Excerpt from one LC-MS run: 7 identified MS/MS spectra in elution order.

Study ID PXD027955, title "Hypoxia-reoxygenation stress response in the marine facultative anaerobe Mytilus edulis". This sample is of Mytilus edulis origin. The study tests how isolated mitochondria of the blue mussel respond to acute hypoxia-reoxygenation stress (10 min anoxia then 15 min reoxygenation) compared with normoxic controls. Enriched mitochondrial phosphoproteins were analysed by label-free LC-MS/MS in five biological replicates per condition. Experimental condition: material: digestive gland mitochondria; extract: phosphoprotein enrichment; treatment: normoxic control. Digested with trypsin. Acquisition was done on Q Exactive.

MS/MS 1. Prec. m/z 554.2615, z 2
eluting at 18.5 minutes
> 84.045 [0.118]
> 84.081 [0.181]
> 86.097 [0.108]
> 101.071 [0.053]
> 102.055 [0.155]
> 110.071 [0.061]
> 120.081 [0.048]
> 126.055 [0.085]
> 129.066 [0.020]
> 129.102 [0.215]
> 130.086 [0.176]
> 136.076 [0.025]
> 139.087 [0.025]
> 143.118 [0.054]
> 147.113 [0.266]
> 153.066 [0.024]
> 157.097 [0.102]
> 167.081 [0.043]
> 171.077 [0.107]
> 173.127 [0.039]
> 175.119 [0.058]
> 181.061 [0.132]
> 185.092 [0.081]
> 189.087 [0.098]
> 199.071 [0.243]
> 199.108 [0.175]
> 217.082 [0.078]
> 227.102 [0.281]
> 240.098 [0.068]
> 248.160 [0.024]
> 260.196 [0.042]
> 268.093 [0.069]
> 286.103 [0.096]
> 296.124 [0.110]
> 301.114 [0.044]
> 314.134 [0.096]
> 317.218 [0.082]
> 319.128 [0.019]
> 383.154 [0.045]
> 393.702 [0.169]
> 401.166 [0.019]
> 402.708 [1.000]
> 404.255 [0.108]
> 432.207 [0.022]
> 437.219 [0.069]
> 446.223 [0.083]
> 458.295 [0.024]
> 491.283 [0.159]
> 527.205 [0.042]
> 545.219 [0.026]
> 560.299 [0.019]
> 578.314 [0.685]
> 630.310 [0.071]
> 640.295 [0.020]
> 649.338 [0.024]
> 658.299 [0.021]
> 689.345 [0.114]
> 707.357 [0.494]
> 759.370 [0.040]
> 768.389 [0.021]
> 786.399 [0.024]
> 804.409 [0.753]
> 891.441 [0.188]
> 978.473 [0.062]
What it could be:
1) ESSPESSSGIK (firm)
Elemental formula: C44H74N12O21
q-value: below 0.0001
Stretches of unproven order: none
Peak assignments:
> 84.045 [0.118] <immonium E-H2O>
> 84.081 [0.181] <immonium K-NH3>
> 86.097 [0.108] <immonium L/I>
> 101.071 [0.053] <?>
> 102.055 [0.155] <a1>
> 110.071 [0.061] <?>
> 120.081 [0.048] <?>
> 126.055 [0.085] <?>
> 129.066 [0.020] <?>
> 129.102 [0.215] <y1-H2O>
> 130.086 [0.176] <y1-NH3>
> 136.076 [0.025] <?>
> 139.087 [0.025] <?>
> 143.118 [0.054] <?>
> 147.113 [0.266] <y1>
> 153.066 [0.024] <?>
> 157.097 [0.102] <int(SP-CO)>
> 167.081 [0.043] <int(SP-H2O)>
> 171.077 [0.107] <?>
> 173.127 [0.039] <?>
> 175.119 [0.058] <?>
> 181.061 [0.132] <?>
> 185.092 [0.081] <int(SP)>
> 189.087 [0.098] <a2>
> 199.071 [0.243] <b2-H2O>
> 199.108 [0.175] <int(PE-CO)>
> 217.082 [0.078] <b2>
> 227.102 [0.281] <int(PE)>
> 240.098 [0.068] <?>
> 248.160 [0.024] <?>
> 260.196 [0.042] <y2>
> 268.093 [0.069] <?>
> 286.103 [0.096] <b3-H2O>
> 296.124 [0.110] <int(SPE-H2O)>
> 301.114 [0.044] <?>
> 314.134 [0.096] <int(SPE)>
> 317.218 [0.082] <y3>
> 319.128 [0.019] <?>
> 383.154 [0.045] <b4-H2O>
> 393.702 [0.169] <y8-H2O^2>
> 401.166 [0.019] <b4>
> 402.708 [1.000] <y8^2>
> 404.255 [0.108] <?>
> 432.207 [0.022] <?>
> 437.219 [0.069] <y9-H2O^2>
> 446.223 [0.083] <y9^2>
> 458.295 [0.024] <?>
> 491.283 [0.159] <y5>
> 527.205 [0.042] <?>
> 545.219 [0.026] <int(PESSSG)>
> 560.299 [0.019] <y6-H2O>
> 578.314 [0.685] <y6>
> 630.310 [0.071] <?>
> 640.295 [0.020] <?>
> 649.338 [0.024] <?>
> 658.299 [0.021] <?>
> 689.345 [0.114] <y7-H2O>
> 707.357 [0.494] <y7>
> 759.370 [0.040] <?>
> 768.389 [0.021] <?>
> 786.399 [0.024] <y8-H2O>
> 804.409 [0.753] <y8>
> 891.441 [0.188] <y9>
> 978.473 [0.062] <y10>

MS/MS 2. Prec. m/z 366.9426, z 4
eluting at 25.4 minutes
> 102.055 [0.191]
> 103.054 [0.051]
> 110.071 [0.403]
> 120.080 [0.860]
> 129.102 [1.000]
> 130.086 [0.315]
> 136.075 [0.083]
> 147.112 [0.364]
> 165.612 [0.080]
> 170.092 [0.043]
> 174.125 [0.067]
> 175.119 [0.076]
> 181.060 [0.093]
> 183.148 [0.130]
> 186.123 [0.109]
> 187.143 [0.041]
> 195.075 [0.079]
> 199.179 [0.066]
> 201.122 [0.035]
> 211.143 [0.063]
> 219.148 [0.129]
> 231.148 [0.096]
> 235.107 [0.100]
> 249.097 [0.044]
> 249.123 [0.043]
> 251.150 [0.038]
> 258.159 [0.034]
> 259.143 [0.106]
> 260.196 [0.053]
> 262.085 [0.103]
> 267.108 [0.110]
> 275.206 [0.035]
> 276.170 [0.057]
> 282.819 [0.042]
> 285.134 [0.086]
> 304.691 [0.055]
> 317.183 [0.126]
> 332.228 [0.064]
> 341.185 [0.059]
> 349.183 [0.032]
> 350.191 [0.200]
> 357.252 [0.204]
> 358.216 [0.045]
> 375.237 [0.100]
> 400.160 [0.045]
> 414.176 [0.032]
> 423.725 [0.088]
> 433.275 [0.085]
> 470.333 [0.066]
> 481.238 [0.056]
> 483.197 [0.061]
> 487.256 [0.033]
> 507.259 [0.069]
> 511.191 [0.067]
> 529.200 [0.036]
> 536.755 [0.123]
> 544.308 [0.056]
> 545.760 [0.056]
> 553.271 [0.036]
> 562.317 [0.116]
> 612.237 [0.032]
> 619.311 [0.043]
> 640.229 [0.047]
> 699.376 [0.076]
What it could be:
1) KFVEDFHETGKK (firm)
Elemental formula: C67H101N17O20
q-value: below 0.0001
Stretches of unproven order: K1-F2
Peak assignments:
> 102.055 [0.191] <immonium E>
> 103.054 [0.051] <?>
> 110.071 [0.403] <immonium H>
> 120.080 [0.860] <immonium F>
> 129.102 [1.000] <y1-H2O>
> 130.086 [0.315] <y1-NH3>
> 136.075 [0.083] <?>
> 147.112 [0.364] <y1>
> 165.612 [0.080] <?>
> 170.092 [0.043] <?>
> 174.125 [0.067] <?>
> 175.119 [0.076] <?>
> 181.060 [0.093] <?>
> 183.148 [0.130] <?>
> 186.123 [0.109] <int(GK)>
> 187.143 [0.041] <?>
> 195.075 [0.079] <?>
> 199.179 [0.066] <?>
> 201.122 [0.035] <?>
> 211.143 [0.063] <?>
> 219.148 [0.129] <?>
> 231.148 [0.096] <?>
> 235.107 [0.100] <?>
> 249.097 [0.044] <int(HE-H2O)>
> 249.123 [0.043] <?>
> 251.150 [0.038] <?>
> 258.159 [0.034] <b2-H2O>
> 259.143 [0.106] <b2-NH3>
> 260.196 [0.053] <?>
> 262.085 [0.103] <?>
> 267.108 [0.110] <int(HE)>
> 275.206 [0.035] <y2>
> 276.170 [0.057] <b2>
> 282.819 [0.042] <y7^3>
> 285.134 [0.086] <int(FH)>
> 304.691 [0.055] <?>
> 317.183 [0.126] <?>
> 332.228 [0.064] <y3>
> 341.185 [0.059] <y6-H2O^2>
> 349.183 [0.032] <?>
> 350.191 [0.200] <y6^2>
> 357.252 [0.204] <?>
> 358.216 [0.045] <?>
> 375.237 [0.100] <b3>
> 400.160 [0.045] <int(DFH)>
> 414.176 [0.032] <int(FHE)>
> 423.725 [0.088] <y7^2>
> 433.275 [0.085] <y4>
> 470.333 [0.066] <?>
> 481.238 [0.056] <y8^2>
> 483.197 [0.061] <?>
> 487.256 [0.033] <b4-NH3>
> 507.259 [0.069] <?>
> 511.191 [0.067] <?>
> 529.200 [0.036] <int(EDFH)>
> 536.755 [0.123] <y9-H2O^2>
> 544.308 [0.056] <y5-H2O>
> 545.760 [0.056] <y9^2>
> 553.271 [0.036] <?>
> 562.317 [0.116] <y5>
> 612.237 [0.032] <?>
> 619.311 [0.043] <b5>
> 640.229 [0.047] <?>
> 699.376 [0.076] <y6>

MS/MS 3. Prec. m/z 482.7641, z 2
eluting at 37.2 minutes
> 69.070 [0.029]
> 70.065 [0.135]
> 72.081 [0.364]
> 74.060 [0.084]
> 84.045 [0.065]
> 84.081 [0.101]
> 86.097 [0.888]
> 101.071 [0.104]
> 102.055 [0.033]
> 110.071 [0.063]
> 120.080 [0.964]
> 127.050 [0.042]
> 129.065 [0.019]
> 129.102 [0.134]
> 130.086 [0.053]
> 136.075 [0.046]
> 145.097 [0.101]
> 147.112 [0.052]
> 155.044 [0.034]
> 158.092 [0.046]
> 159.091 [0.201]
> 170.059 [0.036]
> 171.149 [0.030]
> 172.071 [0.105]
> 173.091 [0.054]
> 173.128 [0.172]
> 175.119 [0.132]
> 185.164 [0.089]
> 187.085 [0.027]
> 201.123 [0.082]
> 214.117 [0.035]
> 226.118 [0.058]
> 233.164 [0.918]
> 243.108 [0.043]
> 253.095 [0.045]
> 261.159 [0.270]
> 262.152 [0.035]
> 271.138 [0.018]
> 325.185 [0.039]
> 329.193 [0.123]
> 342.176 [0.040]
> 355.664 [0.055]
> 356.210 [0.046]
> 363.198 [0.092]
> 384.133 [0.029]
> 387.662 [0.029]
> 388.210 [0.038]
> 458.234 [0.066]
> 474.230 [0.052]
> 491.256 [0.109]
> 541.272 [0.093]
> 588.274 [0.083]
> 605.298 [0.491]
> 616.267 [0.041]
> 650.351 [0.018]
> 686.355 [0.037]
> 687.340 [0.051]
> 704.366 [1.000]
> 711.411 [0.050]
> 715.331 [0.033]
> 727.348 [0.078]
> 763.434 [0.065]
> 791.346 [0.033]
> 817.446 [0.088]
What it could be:
1) FIVNQTSR (firm)
Elemental formula: C42H69N13O13
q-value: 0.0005
Stretches of unproven order: none
Peak assignments:
> 69.070 [0.029] <?>
> 70.065 [0.135] <?>
> 72.081 [0.364] <immonium V>
> 74.060 [0.084] <immonium T>
> 84.045 [0.065] <immonium Q-NH3>
> 84.081 [0.101] <?>
> 86.097 [0.888] <immonium L/I>
> 101.071 [0.104] <immonium Q>
> 102.055 [0.033] <?>
> 110.071 [0.063] <?>
> 120.080 [0.964] <immonium F>
> 127.050 [0.042] <?>
> 129.065 [0.019] <?>
> 129.102 [0.134] <?>
> 130.086 [0.053] <?>
> 136.075 [0.046] <?>
> 145.097 [0.101] <?>
> 147.112 [0.052] <?>
> 155.044 [0.034] <?>
> 158.092 [0.046] <y1-NH3>
> 159.091 [0.201] <?>
> 170.059 [0.036] <?>
> 171.149 [0.030] <?>
> 172.071 [0.105] <?>
> 173.091 [0.054] <?>
> 173.128 [0.172] <?>
> 175.119 [0.132] <y1>
> 185.164 [0.089] <?>
> 187.085 [0.027] <?>
> 201.123 [0.082] <?>
> 214.117 [0.035] <int(VN)>
> 226.118 [0.058] <?>
> 233.164 [0.918] <a2>
> 243.108 [0.043] <int(NQ)>
> 253.095 [0.045] <?>
> 261.159 [0.270] <b2>
> 262.152 [0.035] <y2>
> 271.138 [0.018] <?>
> 325.185 [0.039] <?>
> 329.193 [0.123] <?>
> 342.176 [0.040] <int(VNQ)>
> 355.664 [0.055] <?>
> 356.210 [0.046] <?>
> 363.198 [0.092] <y3>
> 384.133 [0.029] <?>
> 387.662 [0.029] <?>
> 388.210 [0.038] <?>
> 458.234 [0.066] <?>
> 474.230 [0.052] <y4-NH3>
> 491.256 [0.109] <y4>
> 541.272 [0.093] <?>
> 588.274 [0.083] <y5-NH3>
> 605.298 [0.491] <y5>
> 616.267 [0.041] <?>
> 650.351 [0.018] <?>
> 686.355 [0.037] <b6-NH3>
> 687.340 [0.051] <y6-NH3>
> 704.366 [1.000] <y6>
> 711.411 [0.050] <?>
> 715.331 [0.033] <?>
> 727.348 [0.078] <?>
> 763.434 [0.065] <?>
> 791.346 [0.033] <?>
> 817.446 [0.088] <y7>

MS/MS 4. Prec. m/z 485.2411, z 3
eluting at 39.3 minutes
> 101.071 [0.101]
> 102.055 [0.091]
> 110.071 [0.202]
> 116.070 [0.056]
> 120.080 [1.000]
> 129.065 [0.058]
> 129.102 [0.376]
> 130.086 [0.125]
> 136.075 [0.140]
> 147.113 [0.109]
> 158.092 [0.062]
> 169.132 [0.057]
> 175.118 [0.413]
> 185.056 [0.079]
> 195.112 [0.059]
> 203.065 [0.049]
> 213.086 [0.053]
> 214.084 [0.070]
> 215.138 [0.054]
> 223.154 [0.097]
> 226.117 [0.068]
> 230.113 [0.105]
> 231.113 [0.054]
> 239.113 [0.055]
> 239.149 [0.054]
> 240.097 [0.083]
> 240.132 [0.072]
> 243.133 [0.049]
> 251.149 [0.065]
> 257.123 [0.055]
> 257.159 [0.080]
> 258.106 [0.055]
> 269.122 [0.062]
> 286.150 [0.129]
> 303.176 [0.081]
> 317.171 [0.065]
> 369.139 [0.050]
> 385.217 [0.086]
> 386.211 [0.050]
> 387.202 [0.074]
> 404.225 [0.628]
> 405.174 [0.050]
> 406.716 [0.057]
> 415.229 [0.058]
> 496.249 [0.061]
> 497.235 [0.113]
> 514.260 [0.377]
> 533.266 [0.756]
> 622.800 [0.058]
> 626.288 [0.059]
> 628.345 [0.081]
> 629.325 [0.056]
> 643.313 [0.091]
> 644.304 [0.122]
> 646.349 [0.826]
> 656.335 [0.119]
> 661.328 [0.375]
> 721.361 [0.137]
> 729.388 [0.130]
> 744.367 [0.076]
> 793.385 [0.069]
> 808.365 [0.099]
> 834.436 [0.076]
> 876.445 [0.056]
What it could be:
1) KQQEFM[+15.9949]LETQR (firm)
Elemental formula: C61H100N18O21S
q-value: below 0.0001
Stretches of unproven order: K1-Q2
Peak assignments:
> 101.071 [0.101] <immonium Q>
> 102.055 [0.091] <immonium E>
> 110.071 [0.202] <?>
> 116.070 [0.056] <?>
> 120.080 [1.000] <b2-H2O^2>
> 129.065 [0.058] <?>
> 129.102 [0.376] <?>
> 130.086 [0.125] <?>
> 136.075 [0.140] <?>
> 147.113 [0.109] <?>
> 158.092 [0.062] <y1-NH3>
> 169.132 [0.057] <?>
> 175.118 [0.413] <y1>
> 185.056 [0.079] <?>
> 195.112 [0.059] <?>
> 203.065 [0.049] <?>
> 213.086 [0.053] <?>
> 214.084 [0.070] <?>
> 215.138 [0.054] <int(LE-CO)>
> 223.154 [0.097] <?>
> 226.117 [0.068] <?>
> 230.113 [0.105] <int(TQ)>
> 231.113 [0.054] <?>
> 239.113 [0.055] <?>
> 239.149 [0.054] <b2-H2O>
> 240.097 [0.083] <int(QE-H2O)>
> 240.132 [0.072] <b2-NH3>
> 243.133 [0.049] <int(LE)>
> 251.149 [0.065] <?>
> 257.123 [0.055] <int(QQ)>
> 257.159 [0.080] <b2>
> 258.106 [0.055] <int(QE)>
> 269.122 [0.062] <?>
> 286.150 [0.129] <y2-NH3>
> 303.176 [0.081] <y2>
> 317.171 [0.065] <?>
> 369.139 [0.050] <?>
> 385.217 [0.086] <b3>
> 386.211 [0.050] <y3-H2O>
> 387.202 [0.074] <y3-NH3>
> 404.225 [0.628] <y3>
> 405.174 [0.050] <int(QEF)>
> 406.716 [0.057] <?>
> 415.229 [0.058] <?>
> 496.249 [0.061] <b4-H2O>
> 497.235 [0.113] <b4-NH3>
> 514.260 [0.377] <b4>
> 533.266 [0.756] <y4>
> 622.800 [0.058] <?>
> 626.288 [0.059] <?>
> 628.345 [0.081] <y5-H2O>
> 629.325 [0.056] <y5-NH3>
> 643.313 [0.091] <b5-H2O>
> 644.304 [0.122] <b5-NH3>
> 646.349 [0.826] <y5>
> 656.335 [0.119] <?>
> 661.328 [0.375] <b5>
> 721.361 [0.137] <?>
> 729.388 [0.130] <y6-CH4SO>
> 744.367 [0.076] <b6-CH4SO>
> 793.385 [0.069] <y6>
> 808.365 [0.099] <b6>
> 834.436 [0.076] <?>
> 876.445 [0.056] <?>

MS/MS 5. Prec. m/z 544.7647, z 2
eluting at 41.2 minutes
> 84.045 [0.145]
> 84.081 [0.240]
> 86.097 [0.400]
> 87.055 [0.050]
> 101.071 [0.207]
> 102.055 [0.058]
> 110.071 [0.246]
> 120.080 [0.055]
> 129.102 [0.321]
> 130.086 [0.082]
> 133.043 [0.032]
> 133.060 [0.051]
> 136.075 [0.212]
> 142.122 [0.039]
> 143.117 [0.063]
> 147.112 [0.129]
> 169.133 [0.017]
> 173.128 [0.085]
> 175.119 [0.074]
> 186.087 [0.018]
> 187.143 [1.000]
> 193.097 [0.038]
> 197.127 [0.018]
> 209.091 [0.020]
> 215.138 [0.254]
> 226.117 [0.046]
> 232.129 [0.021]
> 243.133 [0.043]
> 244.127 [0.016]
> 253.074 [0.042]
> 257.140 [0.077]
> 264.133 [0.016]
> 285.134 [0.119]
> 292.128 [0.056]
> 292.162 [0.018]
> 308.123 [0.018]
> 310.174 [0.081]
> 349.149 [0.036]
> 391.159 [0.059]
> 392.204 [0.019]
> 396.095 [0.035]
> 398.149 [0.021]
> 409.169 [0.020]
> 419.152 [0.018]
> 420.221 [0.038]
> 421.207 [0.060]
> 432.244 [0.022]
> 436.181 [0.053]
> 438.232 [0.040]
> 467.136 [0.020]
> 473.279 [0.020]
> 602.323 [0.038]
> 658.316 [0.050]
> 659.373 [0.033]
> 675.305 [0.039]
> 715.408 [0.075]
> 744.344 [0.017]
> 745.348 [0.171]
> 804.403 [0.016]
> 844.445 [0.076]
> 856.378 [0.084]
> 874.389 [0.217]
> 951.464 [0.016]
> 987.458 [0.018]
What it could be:
1) TLESGYQYK (firm)
Elemental formula: C49H73N11O17
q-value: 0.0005
Stretches of unproven order: T1-L2, G5-Y6
Peak assignments:
> 84.045 [0.145] <immonium E-H2O>
> 84.081 [0.240] <immonium K-NH3>
> 86.097 [0.400] <immonium L/I>
> 87.055 [0.050] <?>
> 101.071 [0.207] <immonium Q>
> 102.055 [0.058] <immonium E>
> 110.071 [0.246] <?>
> 120.080 [0.055] <?>
> 129.102 [0.321] <y1-H2O>
> 130.086 [0.082] <y1-NH3>
> 133.043 [0.032] <?>
> 133.060 [0.051] <?>
> 136.075 [0.212] <immonium Y>
> 142.122 [0.039] <?>
> 143.117 [0.063] <?>
> 147.112 [0.129] <y1>
> 169.133 [0.017] <?>
> 173.128 [0.085] <?>
> 175.119 [0.074] <?>
> 186.087 [0.018] <?>
> 187.143 [1.000] <a2>
> 193.097 [0.038] <?>
> 197.127 [0.018] <b2-H2O>
> 209.091 [0.020] <?>
> 215.138 [0.254] <b2>
> 226.117 [0.046] <?>
> 232.129 [0.021] <?>
> 243.133 [0.043] <int(LE)>
> 244.127 [0.016] <?>
> 253.074 [0.042] <?>
> 257.140 [0.077] <?>
> 264.133 [0.016] <int(YQ-CO)>
> 285.134 [0.119] <?>
> 292.128 [0.056] <int(YQ)>
> 292.162 [0.018] <y2-H2O>
> 308.123 [0.018] <int(SGY)>
> 310.174 [0.081] <y2>
> 349.149 [0.036] <int(GYQ)>
> 391.159 [0.059] <?>
> 392.204 [0.019] <?>
> 396.095 [0.035] <?>
> 398.149 [0.021] <?>
> 409.169 [0.020] <?>
> 419.152 [0.018] <?>
> 420.221 [0.038] <y3-H2O>
> 421.207 [0.060] <y3-NH3>
> 432.244 [0.022] <?>
> 436.181 [0.053] <int(SGYQ)>
> 438.232 [0.040] <y3>
> 467.136 [0.020] <?>
> 473.279 [0.020] <?>
> 602.323 [0.038] <?>
> 658.316 [0.050] <y5>
> 659.373 [0.033] <?>
> 675.305 [0.039] <?>
> 715.408 [0.075] <?>
> 744.344 [0.017] <?>
> 745.348 [0.171] <y6>
> 804.403 [0.016] <?>
> 844.445 [0.076] <?>
> 856.378 [0.084] <y7-H2O>
> 874.389 [0.217] <y7>
> 951.464 [0.016] <?>
> 987.458 [0.018] <?>

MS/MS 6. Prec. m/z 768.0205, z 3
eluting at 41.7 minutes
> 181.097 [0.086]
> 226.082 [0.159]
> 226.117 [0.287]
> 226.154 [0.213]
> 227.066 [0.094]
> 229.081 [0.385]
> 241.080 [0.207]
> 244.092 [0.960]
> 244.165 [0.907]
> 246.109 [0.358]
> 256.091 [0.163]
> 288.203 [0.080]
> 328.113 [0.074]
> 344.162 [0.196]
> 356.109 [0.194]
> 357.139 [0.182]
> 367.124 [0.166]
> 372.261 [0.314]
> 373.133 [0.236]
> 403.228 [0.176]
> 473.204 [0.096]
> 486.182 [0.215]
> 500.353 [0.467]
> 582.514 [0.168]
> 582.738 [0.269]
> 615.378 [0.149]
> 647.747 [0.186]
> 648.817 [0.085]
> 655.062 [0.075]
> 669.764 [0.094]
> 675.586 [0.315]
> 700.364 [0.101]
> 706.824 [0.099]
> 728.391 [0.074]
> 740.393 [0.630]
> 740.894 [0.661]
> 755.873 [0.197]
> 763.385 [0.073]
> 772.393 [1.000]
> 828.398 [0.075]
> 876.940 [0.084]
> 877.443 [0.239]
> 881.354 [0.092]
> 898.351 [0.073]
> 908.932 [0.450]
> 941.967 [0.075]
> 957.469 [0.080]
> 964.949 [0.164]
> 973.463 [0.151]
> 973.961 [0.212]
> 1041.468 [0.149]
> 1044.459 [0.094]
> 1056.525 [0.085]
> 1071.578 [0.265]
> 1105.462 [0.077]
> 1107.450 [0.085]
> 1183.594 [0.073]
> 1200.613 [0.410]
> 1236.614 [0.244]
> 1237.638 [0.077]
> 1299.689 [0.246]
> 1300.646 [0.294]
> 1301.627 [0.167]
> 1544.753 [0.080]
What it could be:
1) [+42.0106]-ADQEGSEPM[+15.9949]VEQDNVDKKPK (firm)
Elemental formula: C94H152N26O39S
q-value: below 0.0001
Stretches of unproven order: A1-D2, G5-E7, P8-M9, Q12-V15, P19-K20
Peak assignments:
> 181.097 [0.086] <?>
> 226.082 [0.159] <?>
> 226.117 [0.287] <?>
> 226.154 [0.213] <y2-H2O>
> 227.066 [0.094] <?>
> 229.081 [0.385] <b2>
> 241.080 [0.207] <?>
> 244.092 [0.960] <?>
> 244.165 [0.907] <y2>
> 246.109 [0.358] <?>
> 256.091 [0.163] <?>
> 288.203 [0.080] <?>
> 328.113 [0.074] <?>
> 344.162 [0.196] <int(PM[+15.9949]V)>
> 356.109 [0.194] <?>
> 357.139 [0.182] <b3>
> 367.124 [0.166] <?>
> 372.261 [0.314] <y3>
> 373.133 [0.236] <int(DQE)>
> 403.228 [0.176] <?>
> 473.204 [0.096] <int(EPM[+15.9949]V)>
> 486.182 [0.215] <b4>
> 500.353 [0.467] <y4>
> 582.514 [0.168] <?>
> 582.738 [0.269] <?>
> 615.378 [0.149] <y5>
> 647.747 [0.186] <?>
> 648.817 [0.085] <?>
> 655.062 [0.075] <?>
> 669.764 [0.094] <?>
> 675.586 [0.315] <?>
> 700.364 [0.101] <?>
> 706.824 [0.099] <?>
> 728.391 [0.074] <?>
> 740.393 [0.630] <y13-CH4SO^2>
> 740.894 [0.661] <y13-CH4SO^2 isotope>
> 755.873 [0.197] <?>
> 763.385 [0.073] <y13-H2O^2>
> 772.393 [1.000] <y13^2>
> 828.398 [0.075] <y14-NH3^2>
> 876.940 [0.084] <y16-CH4SO^2>
> 877.443 [0.239] <?>
> 881.354 [0.092] <?>
> 898.351 [0.073] <?>
> 908.932 [0.450] <y16^2>
> 941.967 [0.075] <?>
> 957.469 [0.080] <?>
> 964.949 [0.164] <y17-NH3^2>
> 973.463 [0.151] <y17^2>
> 973.961 [0.212] <y17^2 isotope>
> 1041.468 [0.149] <?>
> 1044.459 [0.094] <?>
> 1056.525 [0.085] <?>
> 1071.578 [0.265] <y9>
> 1105.462 [0.077] <?>
> 1107.450 [0.085] <?>
> 1183.594 [0.073] <y10-NH3>
> 1200.613 [0.410] <y10>
> 1236.614 [0.244] <?>
> 1237.638 [0.077] <?>
> 1299.689 [0.246] <y11>
> 1300.646 [0.294] <?>
> 1301.627 [0.167] <?>
> 1544.753 [0.080] <?>

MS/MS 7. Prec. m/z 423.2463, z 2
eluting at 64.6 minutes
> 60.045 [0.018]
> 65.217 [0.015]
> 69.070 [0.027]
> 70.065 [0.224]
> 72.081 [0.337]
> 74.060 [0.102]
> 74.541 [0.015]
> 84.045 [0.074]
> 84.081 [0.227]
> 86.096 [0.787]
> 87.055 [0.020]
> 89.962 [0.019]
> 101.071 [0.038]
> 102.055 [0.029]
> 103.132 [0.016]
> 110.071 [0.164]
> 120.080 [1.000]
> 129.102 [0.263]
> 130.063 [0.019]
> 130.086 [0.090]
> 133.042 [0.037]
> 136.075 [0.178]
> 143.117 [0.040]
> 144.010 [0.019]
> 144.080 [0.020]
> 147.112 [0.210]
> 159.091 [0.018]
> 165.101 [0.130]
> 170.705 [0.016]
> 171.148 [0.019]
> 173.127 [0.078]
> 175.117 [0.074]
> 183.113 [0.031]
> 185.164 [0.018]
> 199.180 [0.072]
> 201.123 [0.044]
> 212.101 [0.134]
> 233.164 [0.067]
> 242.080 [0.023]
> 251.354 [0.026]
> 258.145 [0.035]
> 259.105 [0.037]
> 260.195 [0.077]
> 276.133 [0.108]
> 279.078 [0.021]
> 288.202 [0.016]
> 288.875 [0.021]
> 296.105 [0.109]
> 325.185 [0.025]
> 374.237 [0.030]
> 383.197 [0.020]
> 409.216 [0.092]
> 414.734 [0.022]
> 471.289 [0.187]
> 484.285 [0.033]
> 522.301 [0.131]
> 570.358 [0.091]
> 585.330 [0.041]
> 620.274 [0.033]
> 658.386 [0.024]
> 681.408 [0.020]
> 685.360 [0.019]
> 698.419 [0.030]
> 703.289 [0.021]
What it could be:
1) FQVPNIK (firm)
Elemental formula: C40H64N10O10
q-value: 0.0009
Stretches of unproven order: none
Peak assignments:
> 60.045 [0.018] <?>
> 65.217 [0.015] <?>
> 69.070 [0.027] <?>
> 70.065 [0.224] <immonium P>
> 72.081 [0.337] <immonium V>
> 74.060 [0.102] <?>
> 74.541 [0.015] <?>
> 84.045 [0.074] <immonium Q-NH3>
> 84.081 [0.227] <immonium K-NH3>
> 86.096 [0.787] <immonium L/I>
> 87.055 [0.020] <immonium N>
> 89.962 [0.019] <?>
> 101.071 [0.038] <immonium Q>
> 102.055 [0.029] <?>
> 103.132 [0.016] <?>
> 110.071 [0.164] <?>
> 120.080 [1.000] <immonium F>
> 129.102 [0.263] <y1-H2O>
> 130.063 [0.019] <?>
> 130.086 [0.090] <y1-NH3>
> 133.042 [0.037] <?>
> 136.075 [0.178] <?>
> 143.117 [0.040] <?>
> 144.010 [0.019] <?>
> 144.080 [0.020] <?>
> 147.112 [0.210] <y1>
> 159.091 [0.018] <?>
> 165.101 [0.130] <?>
> 170.705 [0.016] <?>
> 171.148 [0.019] <?>
> 173.127 [0.078] <?>
> 175.117 [0.074] <?>
> 183.113 [0.031] <?>
> 185.164 [0.018] <?>
> 199.180 [0.072] <?>
> 201.123 [0.044] <?>
> 212.101 [0.134] <int(PN)>
> 233.164 [0.067] <?>
> 242.080 [0.023] <?>
> 251.354 [0.026] <?>
> 258.145 [0.035] <?>
> 259.105 [0.037] <b2-NH3>
> 260.195 [0.077] <y2>
> 276.133 [0.108] <b2>
> 279.078 [0.021] <?>
> 288.202 [0.016] <?>
> 288.875 [0.021] <?>
> 296.105 [0.109] <?>
> 325.185 [0.025] <int(QVP)>
> 374.237 [0.030] <y3>
> 383.197 [0.020] <?>
> 409.216 [0.092] <?>
> 414.734 [0.022] <precursor-NH3^2>
> 471.289 [0.187] <y4>
> 484.285 [0.033] <?>
> 522.301 [0.131] <?>
> 570.358 [0.091] <y5>
> 585.330 [0.041] <?>
> 620.274 [0.033] <?>
> 658.386 [0.024] <?>
> 681.408 [0.020] <?>
> 685.360 [0.019] <?>
> 698.419 [0.030] <y6>
> 703.289 [0.021] <?>